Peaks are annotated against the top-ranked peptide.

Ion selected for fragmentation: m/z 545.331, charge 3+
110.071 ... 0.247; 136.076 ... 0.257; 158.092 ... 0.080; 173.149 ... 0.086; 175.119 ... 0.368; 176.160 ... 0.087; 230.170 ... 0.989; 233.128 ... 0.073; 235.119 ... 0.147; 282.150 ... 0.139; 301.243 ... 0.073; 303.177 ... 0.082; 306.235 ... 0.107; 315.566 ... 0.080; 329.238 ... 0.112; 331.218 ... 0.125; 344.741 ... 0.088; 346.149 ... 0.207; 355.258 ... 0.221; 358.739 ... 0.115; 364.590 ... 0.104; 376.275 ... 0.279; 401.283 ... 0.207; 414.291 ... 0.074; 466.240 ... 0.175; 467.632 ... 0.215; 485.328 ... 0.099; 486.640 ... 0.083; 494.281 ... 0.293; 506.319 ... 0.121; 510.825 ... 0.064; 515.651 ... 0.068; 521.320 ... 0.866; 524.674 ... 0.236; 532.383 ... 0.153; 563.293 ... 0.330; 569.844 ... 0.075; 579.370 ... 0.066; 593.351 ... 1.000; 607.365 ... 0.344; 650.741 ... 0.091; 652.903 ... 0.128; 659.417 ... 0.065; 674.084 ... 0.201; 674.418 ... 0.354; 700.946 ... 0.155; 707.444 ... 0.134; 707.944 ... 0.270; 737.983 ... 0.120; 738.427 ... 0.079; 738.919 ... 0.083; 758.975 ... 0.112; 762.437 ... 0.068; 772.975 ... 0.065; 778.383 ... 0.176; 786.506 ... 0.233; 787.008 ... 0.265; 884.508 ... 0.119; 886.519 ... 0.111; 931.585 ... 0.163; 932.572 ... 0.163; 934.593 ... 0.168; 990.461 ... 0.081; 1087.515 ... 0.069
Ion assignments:
imm(H) 110.071
y1-NH3 158.092
y1 175.119
whole tag 230.170
a1 331.218
b2^2 358.739
b5^2 521.320
b6^2 569.844
y5 593.351
Possible sequences:
#1 [TMT6plex]-EK[TMT6plex]IPDPHALR | fairly confident, 90%
Elemental formula: C68[13C]8H126N18[15N]2O19
Theoretical neutral mass: 1632.9717 Da
Backbone bonds with an ion: 4 of 9
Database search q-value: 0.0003
Precursor neutral mass: 1632.971 Da

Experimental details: organism=Mus musculus. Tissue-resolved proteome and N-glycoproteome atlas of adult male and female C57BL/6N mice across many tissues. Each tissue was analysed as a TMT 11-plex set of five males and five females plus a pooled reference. Sample details: strain: C57BL/6N; sex: male and female mixed in TMT set. The peptides come from proteins digested with trypsin. Run on Orbitrap Exploris 240, fragmented with HCD.